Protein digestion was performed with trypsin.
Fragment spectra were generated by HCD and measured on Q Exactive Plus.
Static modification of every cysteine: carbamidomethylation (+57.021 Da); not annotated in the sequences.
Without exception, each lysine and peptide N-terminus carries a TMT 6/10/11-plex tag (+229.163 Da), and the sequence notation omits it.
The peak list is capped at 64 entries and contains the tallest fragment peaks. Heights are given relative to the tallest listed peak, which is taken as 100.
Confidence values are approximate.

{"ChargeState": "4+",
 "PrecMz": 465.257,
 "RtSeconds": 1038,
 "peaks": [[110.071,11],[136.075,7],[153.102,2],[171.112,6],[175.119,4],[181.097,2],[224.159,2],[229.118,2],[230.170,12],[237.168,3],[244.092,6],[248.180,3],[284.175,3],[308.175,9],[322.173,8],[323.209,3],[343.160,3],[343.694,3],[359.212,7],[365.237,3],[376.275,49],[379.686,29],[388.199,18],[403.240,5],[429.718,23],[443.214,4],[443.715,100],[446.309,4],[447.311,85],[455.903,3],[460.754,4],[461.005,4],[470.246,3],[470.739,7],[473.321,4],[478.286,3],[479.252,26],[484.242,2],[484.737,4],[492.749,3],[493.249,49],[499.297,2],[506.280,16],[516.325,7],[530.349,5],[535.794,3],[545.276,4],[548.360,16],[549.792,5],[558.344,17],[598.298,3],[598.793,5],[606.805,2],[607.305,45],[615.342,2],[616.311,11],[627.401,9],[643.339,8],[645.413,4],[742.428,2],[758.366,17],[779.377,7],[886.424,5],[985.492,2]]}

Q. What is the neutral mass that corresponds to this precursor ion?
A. M = (m/z − 1.00728) × 4 = 1856.999 Da.

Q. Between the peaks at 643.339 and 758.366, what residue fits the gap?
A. Gap: 115.027 | Match: aspartate (D) | Residue mass: 115.027

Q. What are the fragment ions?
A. immonium H = 110.071, y2++ = 224.159, internal ID = 229.118, cleaved tag = 230.170, internal DQ = 244.092, b3++ = 322.173, y4++ = 323.209, internal DQV = 343.160, b1+ = 359.212, y1+ = 376.275, b4++ = 379.686, b5++ = 443.715, y2+ = 447.311, prec-H2O++++ = 460.754, prec-NH3++++ = 461.005, a2+ = 478.286, b6-H2O++ = 484.242, b6-NH3++ = 484.737, b6++ = 493.249, b2+ = 506.280, y3-H2O+ = 530.349, y3+ = 548.360, b7++ = 549.792, b8-H2O++ = 598.298, b8-NH3++ = 598.793, b8++ = 607.305, a3+ = 615.342, y4-H2O+ = 627.401, b3+ = 643.339, y4+ = 645.413, y5-H2O+ = 742.428, b4+ = 758.366, b5+ = 886.424, b6+ = 985.492

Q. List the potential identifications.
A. EFHDQVIDPTAK
Match probability: 99%
Runners-up: none in contention